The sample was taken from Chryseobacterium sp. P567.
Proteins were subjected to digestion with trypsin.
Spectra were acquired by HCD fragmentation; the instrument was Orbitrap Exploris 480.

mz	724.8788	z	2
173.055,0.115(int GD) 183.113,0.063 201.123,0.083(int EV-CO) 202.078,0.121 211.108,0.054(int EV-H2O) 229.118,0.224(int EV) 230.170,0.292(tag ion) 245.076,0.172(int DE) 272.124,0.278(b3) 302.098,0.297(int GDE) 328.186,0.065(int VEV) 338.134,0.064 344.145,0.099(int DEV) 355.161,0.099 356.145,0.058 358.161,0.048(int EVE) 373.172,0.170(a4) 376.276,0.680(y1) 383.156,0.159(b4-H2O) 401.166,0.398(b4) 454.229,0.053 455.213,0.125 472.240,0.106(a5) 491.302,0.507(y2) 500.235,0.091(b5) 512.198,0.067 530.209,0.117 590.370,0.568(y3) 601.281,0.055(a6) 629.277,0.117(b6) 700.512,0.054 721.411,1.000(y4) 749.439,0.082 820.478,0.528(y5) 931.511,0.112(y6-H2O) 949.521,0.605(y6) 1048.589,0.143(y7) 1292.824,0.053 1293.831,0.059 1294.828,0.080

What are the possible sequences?
VGDEVEVMVDK(tmt)
Confidence in the match: 0.99

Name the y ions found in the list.
y1, y2, y3, y4, y5, y6 and y7.